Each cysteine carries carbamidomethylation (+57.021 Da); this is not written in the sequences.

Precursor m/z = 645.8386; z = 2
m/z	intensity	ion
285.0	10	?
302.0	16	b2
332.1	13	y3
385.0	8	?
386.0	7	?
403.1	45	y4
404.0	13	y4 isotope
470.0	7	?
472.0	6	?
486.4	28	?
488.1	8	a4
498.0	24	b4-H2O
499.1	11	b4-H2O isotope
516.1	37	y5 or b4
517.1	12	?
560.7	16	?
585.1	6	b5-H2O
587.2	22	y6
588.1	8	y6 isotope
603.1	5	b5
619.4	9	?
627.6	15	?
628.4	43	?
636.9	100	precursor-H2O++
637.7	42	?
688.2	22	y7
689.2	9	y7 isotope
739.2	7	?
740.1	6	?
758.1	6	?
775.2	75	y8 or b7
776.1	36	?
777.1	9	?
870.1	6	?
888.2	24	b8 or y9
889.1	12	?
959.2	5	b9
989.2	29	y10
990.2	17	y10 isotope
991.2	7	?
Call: WDTISTAIANAK (99%)
Mods: none; Molecular formula: C57H91N15O19; Error: +0.8 ppm; Matched intensity: 63%; Order taken from the database: W1-D2, T3-S5, A7-I8, N10-K12

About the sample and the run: Enzyme: trypsin. MS2 fragmentation method: CID. Expect fragment mass errors of up to 0.5 m/z.